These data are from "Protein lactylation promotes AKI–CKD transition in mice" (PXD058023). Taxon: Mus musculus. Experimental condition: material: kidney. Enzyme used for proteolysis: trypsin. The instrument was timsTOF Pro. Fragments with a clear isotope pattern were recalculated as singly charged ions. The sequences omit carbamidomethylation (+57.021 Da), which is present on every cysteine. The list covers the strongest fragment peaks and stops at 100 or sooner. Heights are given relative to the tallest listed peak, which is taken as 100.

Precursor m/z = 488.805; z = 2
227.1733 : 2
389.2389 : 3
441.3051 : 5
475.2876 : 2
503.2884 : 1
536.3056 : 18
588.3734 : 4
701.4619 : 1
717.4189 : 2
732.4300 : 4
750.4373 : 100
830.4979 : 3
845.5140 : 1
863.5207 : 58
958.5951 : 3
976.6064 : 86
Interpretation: ILK[hydroxyisobutyryl]FLEK
Probability correct: 0.90
PTMs: hydroxyisobutyrylation on K3
Elemental formula: C48H81N9O12
Calculated mass: 975.6005 Da
Explained intensity: 98%
Cleavages seen: 6 of 6
From protein: Sulfotransferase 1 family member D1 (Sult1d1, Q3UZZ6)
Protein positions: 207-213
Organism: Mus musculus
Precursor neutral mass: 975.595 Da
Residues the ladder does not order: none
Explained peaks:
y(3)	389.2389
y(4)	536.3056
y(5)	750.4373
y(6)	863.5207
b(2)	227.1733
b(3)	441.3051
b(4)	588.3734
b(5)	701.4619
b(6)	830.4979
y(5)-H2O	732.4300
y(6)-H2O	845.5140
p	976.6064
LK[hydroxyisobutyryl]F internal	475.2876